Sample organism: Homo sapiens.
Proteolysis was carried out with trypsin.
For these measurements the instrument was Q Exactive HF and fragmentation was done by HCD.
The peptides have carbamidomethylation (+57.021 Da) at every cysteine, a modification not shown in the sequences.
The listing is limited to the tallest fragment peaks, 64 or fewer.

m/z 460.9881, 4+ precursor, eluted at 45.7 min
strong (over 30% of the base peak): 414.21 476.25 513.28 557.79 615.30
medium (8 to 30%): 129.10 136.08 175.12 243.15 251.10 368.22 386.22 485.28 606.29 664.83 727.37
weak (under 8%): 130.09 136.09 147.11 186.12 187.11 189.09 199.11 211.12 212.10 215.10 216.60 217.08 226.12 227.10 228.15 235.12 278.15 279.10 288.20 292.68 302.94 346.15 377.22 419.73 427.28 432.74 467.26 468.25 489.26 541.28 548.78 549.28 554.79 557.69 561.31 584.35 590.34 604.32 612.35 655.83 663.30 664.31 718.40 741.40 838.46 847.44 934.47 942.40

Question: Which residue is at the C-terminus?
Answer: Residue: arginine (R).

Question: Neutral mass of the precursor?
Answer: A neutral mass of 1839.923 Da follows from (m/z − 1.00728) × 4.

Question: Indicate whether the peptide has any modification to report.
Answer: Nope.

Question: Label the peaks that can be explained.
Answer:
Imm-Y 136.08
y1 175.12
int VD-CO 187.11
int SE-CO 189.09
b2-NH3 211.12
int VD 215.10
int SE 217.08
b2 228.15
int YS 251.10
int DY 279.10
y2 288.20
y5²⁺ 368.22
a4 386.22
b4 414.21
y3-NH3 427.28
y6²⁺ 432.74
y7²⁺ 476.25
a5 485.28
b5 513.28
y8-H2O²⁺ 548.78
y8-NH3²⁺ 549.28
y8²⁺ 557.79
int QYRI 561.31
a6 584.35
y4-NH3 590.34
y9-H2O²⁺ 606.29
b6 612.35
y9²⁺ 615.30
y10-H2O²⁺ 655.83
y10²⁺ 664.83
y5-NH3 718.40
b7 727.37
y6-NH3 847.44
y7-NH3 934.47

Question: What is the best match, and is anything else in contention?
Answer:
- ARGEVVDYSEQYRIR	very strong, 99%

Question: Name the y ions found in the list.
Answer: y1, y2, y5, y6, y7, y8, y9 and y10.

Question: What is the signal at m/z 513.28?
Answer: The peak at m/z 513.28 is b5: the first 5 residues (ARGEV), charge 1+.